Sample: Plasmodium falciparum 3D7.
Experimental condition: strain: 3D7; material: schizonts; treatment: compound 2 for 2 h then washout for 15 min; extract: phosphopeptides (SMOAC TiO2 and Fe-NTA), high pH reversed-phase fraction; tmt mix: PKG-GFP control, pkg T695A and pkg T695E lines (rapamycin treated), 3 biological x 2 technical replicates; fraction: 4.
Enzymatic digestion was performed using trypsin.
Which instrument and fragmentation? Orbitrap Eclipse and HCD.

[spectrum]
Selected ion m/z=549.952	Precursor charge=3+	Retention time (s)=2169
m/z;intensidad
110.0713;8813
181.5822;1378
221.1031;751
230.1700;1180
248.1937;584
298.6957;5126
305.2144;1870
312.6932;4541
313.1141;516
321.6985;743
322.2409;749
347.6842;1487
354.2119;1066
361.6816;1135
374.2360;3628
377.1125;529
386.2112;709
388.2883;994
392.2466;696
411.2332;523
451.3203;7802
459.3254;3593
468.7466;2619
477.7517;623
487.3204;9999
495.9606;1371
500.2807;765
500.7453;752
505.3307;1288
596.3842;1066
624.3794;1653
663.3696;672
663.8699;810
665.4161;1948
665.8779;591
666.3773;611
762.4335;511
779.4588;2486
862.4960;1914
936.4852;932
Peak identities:
| m/z | ion |
|---|---|
| 451.32 | y1 +K(tmtpro) |
| 665.42 | y3 +DV |
| 779.46 | y4 +N |
| 361.68 | b3++ +(tmtpro)-S(ph)IH |
| 762.43 | y4-NH3 |
| 862.50 | y5-CH4SO |
| 487.32 | b2-H3PO4 |
| 624.38 | b3-H3PO4 |
| 312.69 | b3-H3PO4++ |
| 386.21 | b4-H3PO4++ |
| 500.75 | b6-H3PO4++ |
| 377.11 | internal-M(ox)ND |
| 110.07 | imm(H) |
| 305.21 | tag ion |
Possible identities:
  (tmtpro)-S(ph)IHM(ox)NDVK(tmtpro), probability 99%
Elemental formula: C55[13C]14H117N14[15N]4O23PS | Explained intensity: 57% | Source protein: Uncharacterized protein (PF3D7_0508900, Q8I414) | Location: 1465-1472 | Species: Plasmodium falciparum | Residues the ladder does not order: S1-H3, D6-V7